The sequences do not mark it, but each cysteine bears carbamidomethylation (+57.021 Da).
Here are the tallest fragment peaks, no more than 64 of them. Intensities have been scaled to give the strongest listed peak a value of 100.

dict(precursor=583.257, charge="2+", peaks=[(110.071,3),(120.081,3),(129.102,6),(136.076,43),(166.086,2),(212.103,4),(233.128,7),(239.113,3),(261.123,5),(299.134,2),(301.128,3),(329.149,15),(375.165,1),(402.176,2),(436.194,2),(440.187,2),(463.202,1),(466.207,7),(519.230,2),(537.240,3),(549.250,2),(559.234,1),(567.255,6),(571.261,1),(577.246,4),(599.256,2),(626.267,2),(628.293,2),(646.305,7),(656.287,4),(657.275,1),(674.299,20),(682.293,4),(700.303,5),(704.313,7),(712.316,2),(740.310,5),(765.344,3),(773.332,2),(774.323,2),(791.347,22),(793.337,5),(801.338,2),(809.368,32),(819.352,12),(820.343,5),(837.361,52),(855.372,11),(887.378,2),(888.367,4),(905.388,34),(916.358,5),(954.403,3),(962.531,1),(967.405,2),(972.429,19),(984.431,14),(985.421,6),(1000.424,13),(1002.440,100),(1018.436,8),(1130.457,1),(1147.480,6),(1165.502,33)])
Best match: YPNSHTHYF (99%)
Modified residues: none
Formula: C55H68N14O15
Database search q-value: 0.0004
Source protein: CCR4-NOT transcription complex subunit 1 (CNOT1, A5YKK6)
Residues: 2276-2284
Observed mass: 1164.499 Da
Fragment assignments: y1 (166.086), y2 (329.149), y3 (466.207), y4 (567.255), y5 (704.313), y6 (791.347), y7 (905.388), y8 (1002.440), b2 (261.123), b3 (375.165), b5 (599.256), b6 (700.303), b7 (837.361), b8 (1000.424), y4-H2O (549.250), y6-H2O (773.332), y7-H2O (887.378), y7-NH3 (888.367), y8-H2O (984.431), y8-NH3 (985.421), b6-H2O (682.293), b7-H2O (819.352), b7-NH3 (820.343), a2 (233.128), a5 (571.261), a7 (809.368), a8 (972.429), parent (1165.502), internal PN (212.103), internal HT (239.113), internal PNS (299.134), internal HY (301.128), internal THY (402.176), internal PNSH (436.194), internal NSHT (440.187), internal SHTH (463.202), internal PNSHT (537.240), internal PNSHTH (674.299), Imm-H (110.071), Imm-F (120.081), Imm-Y (136.076)

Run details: Sample conditions: organism: Homo sapiens infected with Mycobacterium bovis BCG; strain: THP-1; material: macrophage-like cells (PMA-differentiated); treatment: infection with BCG-GFP; extract: HLA class I-bound peptides (W6/32 immunoprecipitation); fraction: pooled odd HPLC fractions. No protease step here; the peptides were measured undigested. The experiment used Orbitrap Fusion Lumos as its mass spectrometer.